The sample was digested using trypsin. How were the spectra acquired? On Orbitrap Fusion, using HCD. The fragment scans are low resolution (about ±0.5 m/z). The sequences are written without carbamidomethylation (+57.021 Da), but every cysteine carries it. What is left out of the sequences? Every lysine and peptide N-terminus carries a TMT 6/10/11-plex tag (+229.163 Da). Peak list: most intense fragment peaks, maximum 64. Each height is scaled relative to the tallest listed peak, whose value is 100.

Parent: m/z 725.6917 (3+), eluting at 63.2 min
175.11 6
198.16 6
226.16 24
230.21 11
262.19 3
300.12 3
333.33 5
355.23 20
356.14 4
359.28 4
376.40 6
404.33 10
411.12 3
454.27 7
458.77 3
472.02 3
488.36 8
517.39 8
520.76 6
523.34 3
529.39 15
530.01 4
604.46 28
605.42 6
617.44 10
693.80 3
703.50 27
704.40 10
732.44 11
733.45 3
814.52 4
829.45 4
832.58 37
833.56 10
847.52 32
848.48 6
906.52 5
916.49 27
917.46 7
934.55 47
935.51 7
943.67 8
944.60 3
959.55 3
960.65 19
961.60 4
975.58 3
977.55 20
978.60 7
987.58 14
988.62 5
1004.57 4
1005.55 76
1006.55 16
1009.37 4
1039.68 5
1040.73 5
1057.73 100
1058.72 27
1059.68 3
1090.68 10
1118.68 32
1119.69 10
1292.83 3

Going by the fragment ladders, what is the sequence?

Converting the precursor at m/z 725.6917 (3+) to neutral mass gives 2174.053 Da.

y ions in order from the C-terminus, measured from water plus a proton (19.018):
y1 175.11: +156.09 = R
y2 262.19: +87.08 = S
y3 333.33: +71.14 = A
y4 404.33: +71.00 = A
y5 517.39: +113.06 = L/I
y6 604.46: +87.07 = S
y7 703.50: +99.04 = V
y8 832.58: +129.08 = E
y9 960.65: +128.07 = Q
y10 1057.73: +97.08 = P
Interval from the last y ion to the full peptide (MH+): 1117.33 = a gap (residues unknown)

b ions read from the N-terminal end; the starting point is a proton (1.007):
b1 359.28: +358.27 = E with the terminal +229.16
b2 488.36: +129.08 = E
b3 617.44: +129.08 = E
b4 732.44: +115.00 = D
b5 847.52: +115.08 = D
b6 934.55: +87.03 = S
b7 1005.55: +71.00 = A
b8 1118.68: +113.13 = L/I

Match = EEEDDSALPQEVSIAASR, mass (calc.) = 2174.054 Da. The ladders do not distinguish L from I.

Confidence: 0.99
Marked peaks:
175.11  y1
262.19  y2
333.33  y3
359.28  b1
404.33  y4
472.02  y9-18^2+
488.36  b2
517.39  y5
529.39  y10^2+
604.46  y6
605.42  y6 isotope
617.44  b3
703.50  y7
704.40  y7 isotope
732.44  b4
733.45  b4 isotope
814.52  y8-18
829.45  b5-18
832.58  y8
833.56  y8 isotope
847.52  b5
848.48  b5 isotope
906.52  a6
916.49  b6-18
917.46  b6-18 isotope
934.55  b6
935.51  b6 isotope
943.67  y9-17
944.60  y9-17 isotope
960.65  y9
961.60  y9 isotope
977.55  a7
987.58  b7-18
988.62  b7-18 isotope
1005.55  b7
1006.55  b7 isotope
1039.68  y10-18
1057.73  y10
1058.72  y10 isotope
1090.68  a8
1118.68  b8
1119.69  b8 isotope